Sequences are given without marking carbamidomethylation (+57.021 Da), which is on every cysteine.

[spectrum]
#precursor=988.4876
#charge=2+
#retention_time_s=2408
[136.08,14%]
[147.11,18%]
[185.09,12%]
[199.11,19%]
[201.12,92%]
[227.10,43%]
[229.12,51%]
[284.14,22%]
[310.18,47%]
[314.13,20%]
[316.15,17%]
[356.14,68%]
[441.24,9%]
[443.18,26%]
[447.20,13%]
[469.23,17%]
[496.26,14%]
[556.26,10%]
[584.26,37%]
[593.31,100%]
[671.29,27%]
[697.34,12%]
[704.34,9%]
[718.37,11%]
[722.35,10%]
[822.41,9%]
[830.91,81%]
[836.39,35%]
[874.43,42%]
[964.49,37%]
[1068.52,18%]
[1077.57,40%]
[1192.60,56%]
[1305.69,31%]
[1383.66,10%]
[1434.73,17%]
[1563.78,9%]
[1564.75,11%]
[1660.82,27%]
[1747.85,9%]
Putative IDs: {"DISPEEIDLKNEPWYK": "99%"}
Mods: none
Formula: C90H134N20O30
Bonds covered: 14 of 15
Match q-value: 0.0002
Order not shown by the fragments: D1-I2
Interpreted peaks:
- immonium Y, 136.08
- y1, 147.11
- internal-SP, 185.09
- internal-PE-28, 199.11
- a2, 201.12
- internal-PE, 227.10
- b2, 229.12
- internal-PW, 284.14
- y2, 310.18
- internal-SPE, 314.13
- b3, 316.15
- internal-PEE, 356.14
- internal-SPEE, 443.18
- internal-PWY, 447.20
- internal-PEEI, 469.23
- y3, 496.26
- internal-PEEID, 584.26
- y4, 593.31
- b6, 671.29
- internal-PEEIDL, 697.34
- y5-18, 704.34
- y5, 722.35
- y13-17(2+), 822.41
- y13(2+), 830.91
- y6, 836.39
- y14(2+), 874.43
- y7, 964.49
- y8, 1077.57
- y9, 1192.60
- y10, 1305.69
- b12, 1383.66
- y11, 1434.73
- y12, 1563.78
- y13, 1660.82
- y14, 1747.85

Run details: Taxon: Sus scrofa domesticus. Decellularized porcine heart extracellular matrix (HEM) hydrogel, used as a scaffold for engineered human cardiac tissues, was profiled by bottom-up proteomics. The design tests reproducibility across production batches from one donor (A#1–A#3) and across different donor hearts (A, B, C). The sample: material: decellularized heart extracellular matrix hydrogel. Proteolysis: trypsin. For these measurements the instrument was Q Exactive HF and fragmentation was done by HCD.